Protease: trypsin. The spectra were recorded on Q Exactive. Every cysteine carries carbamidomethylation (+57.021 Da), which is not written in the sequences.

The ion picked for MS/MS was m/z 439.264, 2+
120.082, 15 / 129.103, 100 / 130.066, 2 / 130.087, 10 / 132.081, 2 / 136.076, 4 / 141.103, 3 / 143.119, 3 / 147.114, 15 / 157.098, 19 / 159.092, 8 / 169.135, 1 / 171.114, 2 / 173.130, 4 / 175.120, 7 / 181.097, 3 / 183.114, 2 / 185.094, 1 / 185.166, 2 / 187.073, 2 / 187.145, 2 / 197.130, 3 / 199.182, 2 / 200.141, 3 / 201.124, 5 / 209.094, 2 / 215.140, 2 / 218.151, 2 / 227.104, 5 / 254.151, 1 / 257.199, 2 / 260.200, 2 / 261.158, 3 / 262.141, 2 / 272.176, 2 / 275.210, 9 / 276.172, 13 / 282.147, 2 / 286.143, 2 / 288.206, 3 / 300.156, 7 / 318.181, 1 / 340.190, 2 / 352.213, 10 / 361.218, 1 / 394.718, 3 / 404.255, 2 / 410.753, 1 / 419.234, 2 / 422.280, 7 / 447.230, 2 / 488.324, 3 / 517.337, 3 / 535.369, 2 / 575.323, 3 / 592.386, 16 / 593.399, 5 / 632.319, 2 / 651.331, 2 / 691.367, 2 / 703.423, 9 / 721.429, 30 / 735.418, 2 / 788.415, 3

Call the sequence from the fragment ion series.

With m/z 439.264 and charge 2+, the precursor has a neutral mass of 876.513 Da.

In the y series, reading runs from the C-terminus and begins at water plus a proton (19.018):
y1 147.114: +128.096 = K
y2 275.210: +128.096 = K
y3 422.280: +147.070 = F
y4 535.369: +113.089 = L/I
y5 592.386: +57.017 = G
y6 721.429: +129.043 = E
Intact peptide (MH+) less the final y ion: 156.09 = a gap that may be R, or G + V (this step gives no order)

The b-ion series, read from the N-terminus, with a start of 1.007 (one proton):
b(n) 157.098: +156.091 = a gap that may be R, or G + V (this step gives no order)
b(n) 286.143: +129.045 = E

Partial sequence: [gap 156.091]EGLFKK. Mass does not tell L from I, so L stands for either.

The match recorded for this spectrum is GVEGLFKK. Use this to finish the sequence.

Gap 156.091 -> GV (156.090)
Peptide mass: 876.507 Da (calculated).

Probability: 99%
Annotated peaks: y(1) +K at 147.114, y(2) +K at 275.210, y(3) +F at 422.280, y(4) +L at 535.369, y(5) +G at 592.386, y(6) +E at 721.429, y(6)(2+) at 361.218, y(7)(2+) +V at 410.753, b(2) +GV at 157.098, b(3) +E at 286.143, y(1)-NH3 at 130.087, y(2)-H2O at 257.199, y(6)-H2O at 703.423, y(6)-H2O(2+) at 352.213, a(2) at 129.103, internal GL-CO at 143.119, internal GL at 171.114, internal EG at 187.073, internal FK at 276.172, internal EGL-H2O at 282.147, internal EGL at 300.156, internal GLF at 318.181, internal EGLF at 447.230, imm F at 120.082